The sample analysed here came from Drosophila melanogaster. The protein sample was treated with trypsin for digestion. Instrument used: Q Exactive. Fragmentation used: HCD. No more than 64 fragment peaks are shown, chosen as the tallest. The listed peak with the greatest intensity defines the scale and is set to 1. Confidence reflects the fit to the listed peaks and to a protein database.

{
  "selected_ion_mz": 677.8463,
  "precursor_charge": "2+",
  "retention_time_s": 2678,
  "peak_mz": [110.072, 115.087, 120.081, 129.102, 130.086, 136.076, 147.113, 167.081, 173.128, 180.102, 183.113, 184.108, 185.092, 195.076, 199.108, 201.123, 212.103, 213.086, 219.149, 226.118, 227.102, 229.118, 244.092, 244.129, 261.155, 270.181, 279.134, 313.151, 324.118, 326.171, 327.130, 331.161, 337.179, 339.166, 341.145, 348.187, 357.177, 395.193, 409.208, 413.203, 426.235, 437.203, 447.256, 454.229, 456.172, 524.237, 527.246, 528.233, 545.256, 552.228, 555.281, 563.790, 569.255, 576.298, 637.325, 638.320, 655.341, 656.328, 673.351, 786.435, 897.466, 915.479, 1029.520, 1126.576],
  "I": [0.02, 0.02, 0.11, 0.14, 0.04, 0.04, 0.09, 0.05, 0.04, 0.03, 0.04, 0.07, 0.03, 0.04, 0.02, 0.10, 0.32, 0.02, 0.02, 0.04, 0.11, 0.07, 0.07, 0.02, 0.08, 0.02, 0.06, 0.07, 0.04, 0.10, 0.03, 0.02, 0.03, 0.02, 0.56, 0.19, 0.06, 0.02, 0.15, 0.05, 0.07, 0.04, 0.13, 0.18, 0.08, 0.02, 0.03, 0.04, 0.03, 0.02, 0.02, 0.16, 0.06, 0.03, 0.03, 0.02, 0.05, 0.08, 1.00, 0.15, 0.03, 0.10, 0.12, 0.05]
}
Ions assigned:
129.102,y1-H2O
130.086,y1-NH3
147.113,y1
184.108,int PN-CO
185.092,int DP-CO
199.108,int PE-CO
201.123,a2
212.103,int PN
213.086,int DP
227.102,int PE
229.118,b2
244.092,int NE
244.129,y2-NH3
261.155,y2
326.171,b3
327.130,int DPN
331.161,y3-NH3
337.179,y6++
339.166,int NEI-H2O
341.145,int PNE
348.187,y3
357.177,int NEI
413.203,int PEVS
447.256,y4
454.229,int PNEI
456.172,int DPNE
527.246,int PEVSN
552.228,b5-NH3
555.281,y10-NH3++
563.790,y10++
569.255,b5
576.298,y5
655.341,y6-H2O
656.328,y6-NH3
673.351,y6
786.435,y7
897.466,y8-H2O
915.479,y8
1029.520,y9
1126.576,y10
Best candidate: IDPNEIPEVSNK
P(correct): 0.99
Modifications: none | Molecular formula: C58H95N15O22 | Monoisotopic mass: 1353.6776 Da | Cleavages seen: 10 of 11 | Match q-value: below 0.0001 | Protein's organism: Drosophila melanogaster | Measured neutral mass: 1353.678 Da | Residues the ladder does not order: I1-D2